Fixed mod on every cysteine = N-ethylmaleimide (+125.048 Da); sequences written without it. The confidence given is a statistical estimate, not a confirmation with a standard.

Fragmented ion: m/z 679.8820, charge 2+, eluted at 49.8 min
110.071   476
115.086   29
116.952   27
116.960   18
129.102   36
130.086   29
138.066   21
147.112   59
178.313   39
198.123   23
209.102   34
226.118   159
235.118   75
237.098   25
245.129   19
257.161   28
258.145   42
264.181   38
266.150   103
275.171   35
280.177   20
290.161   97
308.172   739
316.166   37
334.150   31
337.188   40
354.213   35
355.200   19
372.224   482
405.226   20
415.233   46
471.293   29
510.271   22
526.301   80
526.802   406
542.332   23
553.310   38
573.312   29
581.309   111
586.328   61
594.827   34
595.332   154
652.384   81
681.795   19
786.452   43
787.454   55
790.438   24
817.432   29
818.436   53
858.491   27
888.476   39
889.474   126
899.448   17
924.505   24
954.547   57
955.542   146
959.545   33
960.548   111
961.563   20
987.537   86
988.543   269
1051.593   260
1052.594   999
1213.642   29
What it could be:
  VAHPPAPFAVPQK: secure, 99%
PTMs: none; Theoretical neutral mass: 1357.7507 Da; Matched intensity: 54%; Bonds covered: 9 of 12; Residues whose order the peaks leave open: V1-A2, P5-A6, P7-F8
Assigned peaks:
308.17 b3
372.22 y3
110.07 immonium H
1051.59 y10
226.12 int PQ
581.31 int PPAPFA
266.15 int PPA
290.16 b3-H2O
987.54 b10
526.30 y10²⁺
235.12 int HP
147.11 y1
954.55 y9
415.23 int PFAV
786.45 y7
258.15 y2-NH3
888.48 b9
316.17 int APF
129.10 y1-H2O
354.21 y3-H2O
275.17 y2
209.10 int AH
594.83 y11²⁺
959.55 a10
573.31 b6
817.43 b8
471.29 y4
130.09 y1-NH3
257.16 y2-H2O
198.12 int PQ-CO
542.33 y5
510.27 int PPAPF
280.18 a3
405.23 b4
355.20 y3-NH3
245.13 int PF

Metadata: The study covers Yarrowia lipolytica and Rhodotorula toruloides. Sample conditions: strain: IFO0880; material: cells; method: label-free data-dependent acquisition, Orbitrap Fusion Lumos. Proteins were proteolysed with trypsin. Tandem mass spectra were obtained by HCD.